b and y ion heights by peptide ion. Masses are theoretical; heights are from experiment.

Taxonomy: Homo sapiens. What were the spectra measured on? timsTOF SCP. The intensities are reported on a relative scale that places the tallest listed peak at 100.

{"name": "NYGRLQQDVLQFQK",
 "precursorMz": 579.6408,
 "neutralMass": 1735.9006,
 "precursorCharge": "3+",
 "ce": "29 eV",
 "productMz": [275.171, 278.114, 422.240, 488.236, 503.272, 550.298, 594.312, 604.320, 663.382, 701.894, 730.404, 731.875, 732.379, 762.451, 811.936, 877.478, 975.464, 1005.536],
 "height": [32, 40, 48, 74, 57, 75, 51, 29, 29, 65, 52, 59, 42, 100, 43, 46, 35, 22],
 "assignment": ["y2", "b2", "y3", "b8^2", "y8^2", "y4", "b10^2", "b5", "y5", "y11^2", "y12^2", "b12^2", "b6", "y6", "y13^2", "y7", "b8", "y8"]}

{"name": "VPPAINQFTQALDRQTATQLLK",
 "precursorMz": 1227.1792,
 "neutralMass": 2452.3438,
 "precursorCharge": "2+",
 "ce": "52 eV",
 "productMz": [501.340, 592.345, 673.424, 720.404, 1096.579, 1167.616],
 "height": [85, 49, 100, 30, 55, 55],
 "assignment": ["y4", "b6", "y6", "b7", "b10", "b11"]}

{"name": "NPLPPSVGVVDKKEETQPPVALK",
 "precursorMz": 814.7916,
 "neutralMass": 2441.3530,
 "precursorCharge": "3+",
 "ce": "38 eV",
 "productMz": [212.103, 325.187, 422.240, 556.303, 624.408, 684.398, 705.393, 791.446, 909.983, 960.551, 982.557, 1011.068, 1059.594, 1075.578, 1367.789],
 "height": [42, 87, 43, 41, 16, 60, 40, 100, 50, 5, 33, 48, 54, 48, 32],
 "assignment": ["b2", "b3", "b4", "y10^2", "y6", "y12^2", "b7", "y14^2", "b17^2", "b10", "y9", "y19^2", "y20^2", "b11", "y12"]}

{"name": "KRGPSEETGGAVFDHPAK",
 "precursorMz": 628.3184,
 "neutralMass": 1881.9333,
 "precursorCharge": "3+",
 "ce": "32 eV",
 "productMz": [315.203, 342.225, 443.225, 452.262, 535.765, 567.289, 714.357, 813.425, 998.505],
 "height": [82, 98, 100, 26, 51, 83, 83, 33, 27],
 "assignment": ["y3", "b3", "b8^2", "y4", "b11^2", "y5", "y6", "y7", "y10"]}

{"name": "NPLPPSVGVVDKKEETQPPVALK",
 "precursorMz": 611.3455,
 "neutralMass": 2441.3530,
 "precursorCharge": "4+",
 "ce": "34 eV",
 "productMz": [260.197, 312.708, 325.187, 331.234, 430.302, 519.293, 527.355, 606.325, 620.351, 624.408, 684.398, 705.393, 741.912, 752.466, 762.414, 791.446, 861.483, 909.983, 982.557, 1011.068, 1111.599],
 "height": [30, 58, 100, 33, 19, 28, 41, 46, 18, 73, 23, 22, 37, 13, 32, 21, 37, 15, 28, 38, 18],
 "assignment": ["y2", "y6^2", "b3", "y3", "y4", "b5", "y5", "b6", "y11^2", "y6", "y12^2", "b7", "y13^2", "y7", "b8", "y14^2", "b9", "b17^2", "y9", "y19^2", "y10"]}

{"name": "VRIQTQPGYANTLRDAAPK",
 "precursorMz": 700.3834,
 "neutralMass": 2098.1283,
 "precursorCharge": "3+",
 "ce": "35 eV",
 "productMz": [244.166, 299.687, 315.203, 329.188, 363.716, 369.261, 385.730, 386.240, 497.319, 501.267, 522.285, 557.804, 598.367, 657.368, 665.349, 687.362, 726.426, 770.452, 857.455, 871.500, 880.500, 892.974, 928.492, 985.543, 1056.580],
 "height": [31, 100, 61, 73, 94, 38, 40, 40, 31, 63, 58, 86, 23, 39, 53, 68, 48, 45, 42, 37, 26, 38, 59, 38, 13],
 "assignment": ["y2", "b5^2", "y3", "y6^2", "b6^2", "b3", "y7^2", "y4", "b4", "y5", "b9^2", "b10^2", "b5", "y6", "b12^2", "y13^2", "b6", "y7", "b15^2", "y8", "b8", "b16^2", "b17^2", "y9", "y10"]}

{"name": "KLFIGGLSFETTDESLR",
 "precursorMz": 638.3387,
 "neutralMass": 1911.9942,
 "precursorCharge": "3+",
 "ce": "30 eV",
 "productMz": [360.680, 375.235, 389.255, 408.753, 411.204, 475.725, 502.339, 504.278, 546.808, 549.259, 559.360, 597.332, 616.382, 619.305, 705.369, 720.352, 729.466, 816.498, 821.400, 950.443, 963.566, 1092.609, 1097.511, 1184.543],
 "height": [32, 45, 32, 51, 100, 46, 37, 21, 23, 42, 41, 29, 24, 52, 30, 34, 26, 32, 70, 33, 24, 34, 28, 8],
 "assignment": ["y6^2", "y3", "b3", "b8^2", "y7^2", "y8^2", "b4", "y4", "b10^2", "y9^2", "b5", "b11^2", "b6", "y5", "b13^2", "y6", "b7", "b8", "y7", "y8", "b9", "b10", "y9", "y10"]}

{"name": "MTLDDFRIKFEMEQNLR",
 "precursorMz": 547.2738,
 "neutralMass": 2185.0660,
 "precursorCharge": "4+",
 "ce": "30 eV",
 "productMz": [233.095, 395.697, 402.246, 461.206, 530.305, 533.753, 560.795, 576.233, 634.329, 659.347, 732.393, 790.388, 805.927, 863.441, 919.430, 920.954, 977.496, 1066.499],
 "height": [16, 44, 100, 64, 51, 54, 40, 56, 47, 81, 62, 66, 49, 39, 43, 87, 28, 26],
 "assignment": ["b2", "y6^2", "y3", "b4", "y4", "y8^2", "b9^2", "b5", "b10^2", "y5", "y11^2", "y6", "y12^2", "y13^2", "y7", "y14^2", "y15^2", "y8"]}

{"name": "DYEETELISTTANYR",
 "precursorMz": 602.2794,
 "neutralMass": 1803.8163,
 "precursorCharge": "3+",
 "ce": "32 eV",
 "productMz": [279.098, 338.182, 363.182, 408.140, 452.225, 523.262, 537.183, 624.310, 638.230, 725.358, 767.273, 812.390, 880.357, 925.474, 1038.558, 1167.600],
 "height": [100, 47, 98, 79, 76, 74, 50, 72, 67, 47, 71, 85, 39, 67, 53, 35],
 "assignment": ["b2", "y2", "y6^2", "b3", "y3", "y4", "b4", "y5", "b5", "y6", "b6", "y7", "b7", "y8", "y9", "y10"]}

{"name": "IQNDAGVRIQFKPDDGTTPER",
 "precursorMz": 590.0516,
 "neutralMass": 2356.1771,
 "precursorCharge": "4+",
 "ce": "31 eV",
 "productMz": [242.150, 401.214, 471.220, 494.223, 502.262, 603.310, 660.331, 695.833, 734.407, 752.376, 775.358, 854.448, 890.385, 908.471, 943.990, 987.438, 1001.503, 1058.525],
 "height": [44, 66, 22, 78, 57, 40, 63, 46, 30, 90, 67, 35, 53, 32, 100, 72, 24, 33],
 "assignment": ["b2", "y3", "b4", "y9^2", "y4", "y5", "y6", "y12^2", "b13^2", "y13^2", "y7", "b8", "y8", "y16^2", "y17^2", "y9", "y18^2", "y19^2"]}

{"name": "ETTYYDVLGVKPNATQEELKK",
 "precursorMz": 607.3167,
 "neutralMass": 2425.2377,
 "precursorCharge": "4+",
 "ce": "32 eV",
 "productMz": [332.145, 388.292, 495.209, 517.334, 579.312, 643.359, 646.377, 692.893, 721.404, 773.299, 774.436, 777.946, 827.480, 872.367, 875.483, 884.994, 946.520, 966.525, 1060.563, 1157.616],
 "height": [92, 57, 89, 34, 100, 72, 95, 80, 72, 70, 85, 80, 71, 40, 62, 89, 55, 45, 52, 52],
 "assignment": ["b3", "y3", "b4", "y4", "y10^2", "y11^2", "y5", "y12^2", "y13^2", "b6", "y6", "y14^2", "y15^2", "b7", "y7", "y16^2", "y8", "y17^2", "y9", "y10"]}